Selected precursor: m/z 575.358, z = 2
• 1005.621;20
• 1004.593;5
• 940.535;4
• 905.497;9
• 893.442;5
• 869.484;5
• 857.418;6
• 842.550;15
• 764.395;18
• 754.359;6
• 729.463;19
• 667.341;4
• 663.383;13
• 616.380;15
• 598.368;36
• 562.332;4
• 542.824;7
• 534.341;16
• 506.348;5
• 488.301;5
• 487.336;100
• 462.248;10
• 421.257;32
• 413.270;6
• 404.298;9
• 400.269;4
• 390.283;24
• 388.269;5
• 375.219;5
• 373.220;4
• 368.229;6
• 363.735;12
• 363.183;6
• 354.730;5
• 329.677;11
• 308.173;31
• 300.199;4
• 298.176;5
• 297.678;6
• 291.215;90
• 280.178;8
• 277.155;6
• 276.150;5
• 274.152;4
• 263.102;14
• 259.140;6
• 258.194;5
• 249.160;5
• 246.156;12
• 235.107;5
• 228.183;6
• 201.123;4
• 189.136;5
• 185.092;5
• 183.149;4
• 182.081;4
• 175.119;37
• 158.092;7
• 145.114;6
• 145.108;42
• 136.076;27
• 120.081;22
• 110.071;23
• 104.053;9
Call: (itraq4)-YLIEPVK(itraq4) (secure)
PTMs: an iTRAQ 4-plex tag on the N-terminus and an iTRAQ 4-plex tag on K7 | Elemental formula: C50[13C]6H92N10[15N]2O13 | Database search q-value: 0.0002 | Order not shown by the fragments: none
Ion assignments:
y3 487.34
y1 291.22
intact tag 145.11
y4-H2O 598.37
b2 421.26
b1 308.17
imm Y 136.08
y2 390.28
y5 729.46
b3 534.34
y6 842.55
y4 616.38
b4 663.38
a1 280.18
a3 506.35

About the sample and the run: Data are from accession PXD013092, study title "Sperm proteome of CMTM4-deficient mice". Origin (species): Mus musculus. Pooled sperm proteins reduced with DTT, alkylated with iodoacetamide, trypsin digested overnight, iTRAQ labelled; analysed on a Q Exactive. Experimental condition: material: sperm; itraq mix: Cmtm4 knockout and wild type. Digestion protease: trypsin. Spectra from Q Exactive.